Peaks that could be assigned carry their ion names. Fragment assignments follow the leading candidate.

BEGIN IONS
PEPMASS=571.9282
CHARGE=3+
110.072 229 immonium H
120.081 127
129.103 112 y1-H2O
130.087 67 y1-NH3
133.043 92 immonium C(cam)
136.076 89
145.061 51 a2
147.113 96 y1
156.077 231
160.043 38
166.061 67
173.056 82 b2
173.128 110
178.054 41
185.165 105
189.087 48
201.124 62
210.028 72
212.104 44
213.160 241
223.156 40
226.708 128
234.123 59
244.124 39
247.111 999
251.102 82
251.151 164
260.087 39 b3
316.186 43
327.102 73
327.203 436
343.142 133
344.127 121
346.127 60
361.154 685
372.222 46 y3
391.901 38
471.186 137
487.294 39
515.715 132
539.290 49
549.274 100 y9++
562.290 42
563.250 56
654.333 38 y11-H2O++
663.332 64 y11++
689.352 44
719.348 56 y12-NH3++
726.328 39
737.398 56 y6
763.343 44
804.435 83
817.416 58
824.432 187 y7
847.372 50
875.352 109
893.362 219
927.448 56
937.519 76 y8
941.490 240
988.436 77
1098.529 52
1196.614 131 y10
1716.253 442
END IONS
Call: DGSEEVC[+57.0215]LSIDHPQK - 99%
Formula: C70H112N20O28S
Bonds covered: 10 of 14
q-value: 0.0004
Taxon: Homo sapiens
Neutral mass: 1712.763 Da

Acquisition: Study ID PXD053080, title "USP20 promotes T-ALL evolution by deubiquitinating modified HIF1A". Species: Homo sapiens. The proteins underwent trypsin digestion. The instrument used was Orbitrap Exploris 480. These are deconvoluted peaks, so an ion of higher charge, the precursor included, can appear at its 1+ m/z.